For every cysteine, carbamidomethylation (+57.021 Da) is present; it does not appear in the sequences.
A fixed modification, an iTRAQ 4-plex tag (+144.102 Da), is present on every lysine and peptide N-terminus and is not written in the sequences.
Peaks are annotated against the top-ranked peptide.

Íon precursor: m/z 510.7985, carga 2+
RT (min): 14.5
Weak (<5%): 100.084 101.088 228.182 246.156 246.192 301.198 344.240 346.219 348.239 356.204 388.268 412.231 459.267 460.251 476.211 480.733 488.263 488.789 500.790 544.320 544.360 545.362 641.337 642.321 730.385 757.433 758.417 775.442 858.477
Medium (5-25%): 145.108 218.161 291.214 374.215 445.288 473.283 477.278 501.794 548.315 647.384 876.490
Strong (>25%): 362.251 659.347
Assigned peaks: intact tag = 145.108, a1+ = 218.161, b1+ = 246.156, y1+ = 291.214, y2-H2O+ = 344.240, a2+ = 346.219, b2-H2O+ = 356.204, y2+ = 362.251, b2+ = 374.215, a3+ = 445.288, y3-H2O+ = 459.267, y3-NH3+ = 460.251, b3+ = 473.283, y3+ = 477.278, precursor-H2O++ = 501.794, b4+ = 544.320, y4+ = 548.315, b5-H2O+ = 641.337, b5-NH3+ = 642.321, y5+ = 647.384, b5+ = 659.347, b6+ = 730.385, y6-H2O+ = 757.433, y6-NH3+ = 758.417, y6+ = 775.442
Rank 1: TQVADAK
ID confidence: confident
Mods: only the fixed ones | Molecular formula: C38[13C]6H77N11[15N]2O14 | Protein match: Inter-alpha-trypsin inhibitor heavy chain H2 (ITIH2, P19823) | Protein positions: 368-374 | Species: Homo sapiens | Neutral mass: 1019.582 Da

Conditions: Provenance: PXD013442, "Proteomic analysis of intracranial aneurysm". Source organism: Homo sapiens. Recorded for this sample: material: brain vessel tissue; groups in itraq mix: control and three intracranial aneurysm subgroups (pooled). Peptides were generated by digestion with trypsin. Acquisition details: instrument LTQ Orbitrap, fragmentation HCD.